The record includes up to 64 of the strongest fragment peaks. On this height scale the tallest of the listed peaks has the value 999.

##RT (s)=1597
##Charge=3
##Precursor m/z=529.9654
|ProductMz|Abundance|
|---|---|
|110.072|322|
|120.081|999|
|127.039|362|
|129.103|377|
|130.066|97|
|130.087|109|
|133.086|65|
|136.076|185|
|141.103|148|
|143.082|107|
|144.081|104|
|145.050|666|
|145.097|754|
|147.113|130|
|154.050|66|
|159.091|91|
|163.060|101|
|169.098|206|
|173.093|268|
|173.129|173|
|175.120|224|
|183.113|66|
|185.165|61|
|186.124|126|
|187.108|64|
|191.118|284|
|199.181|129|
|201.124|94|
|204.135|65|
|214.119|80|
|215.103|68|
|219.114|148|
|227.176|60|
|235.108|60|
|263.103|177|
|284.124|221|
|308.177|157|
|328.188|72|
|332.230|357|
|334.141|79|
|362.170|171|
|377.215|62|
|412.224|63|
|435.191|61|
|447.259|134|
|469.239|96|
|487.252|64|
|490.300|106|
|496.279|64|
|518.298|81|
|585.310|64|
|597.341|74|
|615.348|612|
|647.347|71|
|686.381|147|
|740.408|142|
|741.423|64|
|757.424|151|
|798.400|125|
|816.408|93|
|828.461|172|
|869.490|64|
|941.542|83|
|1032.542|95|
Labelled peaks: y_1 +K at 147.113, y_2 +K[+57.0215] at 332.230, y_3 +D at 447.259, y_4 +A at 518.298, y_5 +P at 615.348, y_5²⁺ at 308.177, y_6 +A at 686.381, y_7 +A at 757.424, y_8 +A at 828.461, y_9 +L at 941.542, y_14³⁺ at 496.279, b_2 +TA at 173.093, b_4 +FD at 435.191, b_6 +VI at 647.347, y_1-H2O at 129.103, y_1-NH3 at 130.087, y_5-H2O at 597.341, y_7-NH3 at 740.408, a_2 at 145.097, int. AP-CO at 141.103, int. AA at 143.082, int. AP at 169.098, int. DV-CO at 187.108, int. AF-CO at 191.118, int. IL-CO at 199.181, int. AAA at 214.119, int. DV at 215.103, int. AF at 219.114, int. IL at 227.176, int. FD-CO at 235.108, int. FD at 263.103, int. PAD at 284.124, int. DVI at 328.188, int. AFD at 334.141, int. FDV at 362.170, int. PADK[+57.0215] at 469.239, imm. F at 120.081
Likeliest peptide: TAFDVILAAAPADK[+57.0215]K, probability 70%; else anything else, probability 30%
Observed mass: 1586.874 Da

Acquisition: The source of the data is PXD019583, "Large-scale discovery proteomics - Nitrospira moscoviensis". The sample was prepared from Nitrospira moscoviensis. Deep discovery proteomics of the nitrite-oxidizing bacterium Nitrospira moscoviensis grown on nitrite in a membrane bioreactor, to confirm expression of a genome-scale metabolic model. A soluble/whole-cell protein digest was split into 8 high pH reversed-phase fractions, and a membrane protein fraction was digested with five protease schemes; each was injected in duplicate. The sample: strain: M-1; genome: NZ_CP011801.1; material: cells; medium: NOB mineral salts medium with nitrite; setting: membrane bioreactor, steady state; extract: membrane protein fraction (DDM solubilised). Peptides were produced with trypsin as the protease. The peptides were measured on Q Exactive.